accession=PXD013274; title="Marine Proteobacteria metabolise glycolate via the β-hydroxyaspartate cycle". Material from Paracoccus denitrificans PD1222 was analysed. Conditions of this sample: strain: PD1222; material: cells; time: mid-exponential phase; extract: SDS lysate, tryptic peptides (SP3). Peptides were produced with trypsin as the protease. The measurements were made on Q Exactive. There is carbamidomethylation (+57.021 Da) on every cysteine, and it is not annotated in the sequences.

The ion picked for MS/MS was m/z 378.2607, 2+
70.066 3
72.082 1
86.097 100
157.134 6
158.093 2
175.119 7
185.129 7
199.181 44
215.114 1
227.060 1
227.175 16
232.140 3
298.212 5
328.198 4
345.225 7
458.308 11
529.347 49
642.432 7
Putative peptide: LLAILGR
Assignment confidence: low, 45%
Alternative assignments: LLALLGR (low, 45%)
Precursor neutral mass: 754.507 Da
Assigned peaks, assuming the first: 86.097 [L/I immonium], 157.134 [int LA-CO], 158.093 [y1-NH3], 175.119 [y1], 185.129 [int LA], 199.181 [a2], 215.114 [y2-NH3], 227.175 [b2], 232.140 [y2], 298.212 [b3], 328.198 [y3-NH3], 345.225 [y3], 458.308 [y4], 529.347 [y5], 642.432 [y6]